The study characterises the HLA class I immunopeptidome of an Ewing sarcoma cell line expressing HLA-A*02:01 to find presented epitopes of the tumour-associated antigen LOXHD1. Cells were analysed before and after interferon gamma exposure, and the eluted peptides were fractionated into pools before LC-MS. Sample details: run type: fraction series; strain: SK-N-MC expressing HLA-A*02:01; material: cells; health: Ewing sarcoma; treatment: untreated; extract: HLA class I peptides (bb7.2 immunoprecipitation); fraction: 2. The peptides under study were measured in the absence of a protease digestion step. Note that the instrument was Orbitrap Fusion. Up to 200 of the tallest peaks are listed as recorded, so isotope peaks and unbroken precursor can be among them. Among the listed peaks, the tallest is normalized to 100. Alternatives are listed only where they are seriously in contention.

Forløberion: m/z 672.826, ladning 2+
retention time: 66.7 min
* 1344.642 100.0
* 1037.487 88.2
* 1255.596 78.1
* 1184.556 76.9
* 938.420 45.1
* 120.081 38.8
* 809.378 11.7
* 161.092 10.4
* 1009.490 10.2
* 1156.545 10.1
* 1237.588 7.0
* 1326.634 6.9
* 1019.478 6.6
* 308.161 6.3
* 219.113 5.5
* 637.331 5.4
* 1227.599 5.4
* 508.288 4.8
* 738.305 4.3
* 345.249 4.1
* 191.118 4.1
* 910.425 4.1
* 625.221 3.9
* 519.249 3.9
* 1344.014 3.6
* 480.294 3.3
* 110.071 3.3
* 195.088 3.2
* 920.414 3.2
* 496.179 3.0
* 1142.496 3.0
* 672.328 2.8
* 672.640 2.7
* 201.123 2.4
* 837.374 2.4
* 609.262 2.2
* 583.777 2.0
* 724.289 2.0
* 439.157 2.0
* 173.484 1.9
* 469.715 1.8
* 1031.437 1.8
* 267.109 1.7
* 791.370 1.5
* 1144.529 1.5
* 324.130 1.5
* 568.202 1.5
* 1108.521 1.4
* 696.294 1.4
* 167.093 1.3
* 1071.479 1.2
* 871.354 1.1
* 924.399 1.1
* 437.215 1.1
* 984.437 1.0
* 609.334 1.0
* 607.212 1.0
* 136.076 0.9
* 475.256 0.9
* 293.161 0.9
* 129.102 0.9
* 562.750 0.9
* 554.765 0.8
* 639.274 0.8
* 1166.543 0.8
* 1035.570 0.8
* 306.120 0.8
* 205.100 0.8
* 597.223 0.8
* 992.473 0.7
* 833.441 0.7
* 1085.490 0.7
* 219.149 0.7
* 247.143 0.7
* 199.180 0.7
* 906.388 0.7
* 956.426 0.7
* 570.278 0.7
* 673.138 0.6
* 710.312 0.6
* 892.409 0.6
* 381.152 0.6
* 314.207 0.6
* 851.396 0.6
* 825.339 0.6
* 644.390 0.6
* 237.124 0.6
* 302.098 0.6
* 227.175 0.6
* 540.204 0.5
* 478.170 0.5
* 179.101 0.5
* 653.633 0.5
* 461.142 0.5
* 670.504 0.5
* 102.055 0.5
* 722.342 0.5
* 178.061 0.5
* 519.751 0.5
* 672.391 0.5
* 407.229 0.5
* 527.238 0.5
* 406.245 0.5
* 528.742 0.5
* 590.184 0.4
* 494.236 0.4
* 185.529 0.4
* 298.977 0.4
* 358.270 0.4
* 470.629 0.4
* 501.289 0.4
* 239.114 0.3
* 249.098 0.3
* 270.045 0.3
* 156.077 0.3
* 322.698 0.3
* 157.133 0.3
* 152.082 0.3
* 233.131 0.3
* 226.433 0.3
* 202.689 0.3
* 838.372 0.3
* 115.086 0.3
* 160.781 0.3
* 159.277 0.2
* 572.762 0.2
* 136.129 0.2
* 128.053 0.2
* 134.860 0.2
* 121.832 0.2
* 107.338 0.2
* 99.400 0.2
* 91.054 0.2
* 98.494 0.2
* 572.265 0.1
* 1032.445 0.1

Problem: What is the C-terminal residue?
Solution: Alanine, i.e. A.

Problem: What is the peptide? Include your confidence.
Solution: SLIGHEGDEVFAA - 0.99

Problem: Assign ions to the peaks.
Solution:
102.055: imm(E)
110.071: imm(H)
120.081: imm(F)
161.092: y2
167.093: int GH-CO
191.118: int FA-CO
195.088: int GH
199.180: int LI-CO
201.123: b2
219.113: int FA
219.149: int VF-CO
227.175: int LI
239.114: int HE-CO
247.143: int VF
249.098: int HE-H2O
267.109: int HE
302.098: int EGD
306.120: int GHE-H2O
308.161: y3
314.207: b3
324.130: int GHE
381.152: int GHEG
407.229: y4
437.215: int IGHE
439.157: int HEGD
469.715: b9^2
480.294: a5
508.288: b5
519.249: b10^2
519.751: b10^2 isotope
572.762: y11^2
583.777: b11-H2O^2
609.334: a6
637.331: b6
791.370: b8-H2O
809.378: b8
910.425: a9
920.414: b9-H2O
938.420: b9
1009.490: a10
1019.478: b10-H2O
1031.437: y10
1032.445: y10 isotope
1037.487: b10
1144.529: y11
1166.543: b11-H2O
1184.556: b11
1227.599: a12
1237.588: b12-H2O
1255.596: b12
1344.642: precursor

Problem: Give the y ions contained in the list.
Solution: y2, y3, y4, y10 and y11.

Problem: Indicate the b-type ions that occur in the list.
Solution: b2, b3, b5, b6, b8, b9, b10, b11 and b12.

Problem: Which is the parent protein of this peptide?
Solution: Homeobox protein Hox-D9 (HOXD9, P28356), residues 24 to 36.

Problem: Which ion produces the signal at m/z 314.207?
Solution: m/z 314.207 is b3: the first 3 residues (SLI), charge 1+.